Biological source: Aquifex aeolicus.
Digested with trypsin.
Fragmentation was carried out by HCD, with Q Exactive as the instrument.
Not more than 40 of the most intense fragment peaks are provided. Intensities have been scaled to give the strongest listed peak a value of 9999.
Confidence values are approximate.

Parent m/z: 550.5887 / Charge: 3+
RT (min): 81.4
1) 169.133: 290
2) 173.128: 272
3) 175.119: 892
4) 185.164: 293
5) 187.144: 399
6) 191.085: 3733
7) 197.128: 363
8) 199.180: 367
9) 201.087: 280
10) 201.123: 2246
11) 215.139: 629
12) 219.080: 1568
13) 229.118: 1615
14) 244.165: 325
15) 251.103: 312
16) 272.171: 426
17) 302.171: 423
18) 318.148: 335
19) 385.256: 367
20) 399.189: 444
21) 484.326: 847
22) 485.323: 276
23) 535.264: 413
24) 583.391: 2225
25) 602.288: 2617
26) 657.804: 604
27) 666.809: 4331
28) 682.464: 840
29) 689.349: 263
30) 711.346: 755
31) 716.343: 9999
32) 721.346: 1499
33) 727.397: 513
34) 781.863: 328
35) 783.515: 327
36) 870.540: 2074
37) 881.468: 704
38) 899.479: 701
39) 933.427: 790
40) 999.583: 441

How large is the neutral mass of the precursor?
M = (m/z − 1.00728) × 3 = 1648.744 Da.

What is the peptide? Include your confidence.
- SMVENRPDWC(cam)ISR	99%

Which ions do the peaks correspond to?
716.343 -> y11^2, 666.809 -> y10^2, 191.085 -> a2, 602.288 -> y9^2, 201.123 -> IS internal, 219.080 -> b2, 721.346 -> y5, 175.119 -> y1, 933.427 -> y7, 657.804 -> y10-H2O^2, 535.264 -> y4, 318.148 -> b3, 781.863 -> y12^2, 173.128 -> IS-CO internal
Probably co-isolated: VESTVVVIPR/2 at m/z 549.83, with 229.118 -> b2, 272.171 -> y2, 385.256 -> y3, 484.326 -> y4, 583.391 -> y5, 682.464 -> y6, 870.540 -> y8, 999.583 -> y9